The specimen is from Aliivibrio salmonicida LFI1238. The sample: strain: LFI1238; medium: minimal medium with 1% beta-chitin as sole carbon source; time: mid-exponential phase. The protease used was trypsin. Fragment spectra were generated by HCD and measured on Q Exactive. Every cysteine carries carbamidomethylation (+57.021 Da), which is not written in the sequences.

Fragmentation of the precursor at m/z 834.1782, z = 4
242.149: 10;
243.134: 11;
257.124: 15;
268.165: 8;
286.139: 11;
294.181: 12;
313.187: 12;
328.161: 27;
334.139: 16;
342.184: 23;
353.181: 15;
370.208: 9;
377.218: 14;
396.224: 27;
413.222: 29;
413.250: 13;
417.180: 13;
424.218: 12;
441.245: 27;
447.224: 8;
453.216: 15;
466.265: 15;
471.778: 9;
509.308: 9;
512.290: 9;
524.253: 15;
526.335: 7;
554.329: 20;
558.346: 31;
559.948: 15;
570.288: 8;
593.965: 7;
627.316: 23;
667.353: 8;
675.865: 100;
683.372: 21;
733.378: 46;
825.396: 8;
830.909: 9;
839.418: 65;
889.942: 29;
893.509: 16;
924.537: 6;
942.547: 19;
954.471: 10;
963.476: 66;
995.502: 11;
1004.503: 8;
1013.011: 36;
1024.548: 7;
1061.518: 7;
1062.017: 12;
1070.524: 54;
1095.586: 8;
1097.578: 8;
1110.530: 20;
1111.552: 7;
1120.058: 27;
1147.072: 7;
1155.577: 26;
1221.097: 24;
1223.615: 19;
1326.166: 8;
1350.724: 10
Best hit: AGAQLLEPIMAVDVFTPDDHVGDVIGDLNRR - 99%
Modifications: none | Molecular formula: C145H233N41O47S | Matched intensity: 81% | Protein: Elongation factor G (fusA, B6ENH1) | Residues: 593-623 | Measured neutral mass: 3332.684 Da | Order taken from the database: A1-Q4, P8-I9, P17-D18, H20-D23, V24-D27, L28-R31
Peaks accounted for: 558.346 -> y(4), 942.547 -> y(8), 471.778 -> y(8)^2, 1350.724 -> y(12), 675.865 -> y(12)^2, 733.378 -> y(13)^2 +D, 839.418 -> y(15)^2 +PD, 559.948 -> y(15)^3, 889.942 -> y(16)^2 +T, 963.476 -> y(17)^2 +F, 1013.011 -> y(18)^2 +V, 1070.524 -> y(19)^2 +D, 1120.058 -> y(20)^2 +V, 1155.577 -> y(21)^2 +A, 1221.097 -> y(22)^2 +M, 1326.166 -> y(24)^2 +PI, 328.161 -> b(4), 441.245 -> b(5) +L, 554.329 -> b(6) +L, 683.372 -> b(7) +E, 893.509 -> b(9) +PI, 1024.548 -> b(10) +M, 1095.586 -> b(11) +A, 924.537 -> y(8)-H2O, 1097.578 -> y(10)-NH3, 667.353 -> y(12)-NH3^2, 830.909 -> y(15)-NH3^2, 954.471 -> y(17)-H2O^2, 1004.503 -> y(18)-NH3^2, 1061.518 -> y(19)-H2O^2, 1062.017 -> y(19)-NH3^2, 1111.552 -> y(20)-NH3^2, 1147.072 -> y(21)-NH3^2, 424.218 -> b(5)-NH3, 413.250 -> a(5), 526.335 -> a(6), 242.149 -> internal-QL, 243.134 -> internal-LE, 257.124 -> internal-GAQ, 286.139 -> internal-AVD, 313.187 -> internal-AQL, 342.184 -> internal-PIM, 370.208 -> internal-GAQL, 413.222 -> internal-PIMA, 417.180 -> internal-MAVD, 512.290 -> internal-PIMAV, 627.316 -> internal-PIMAVD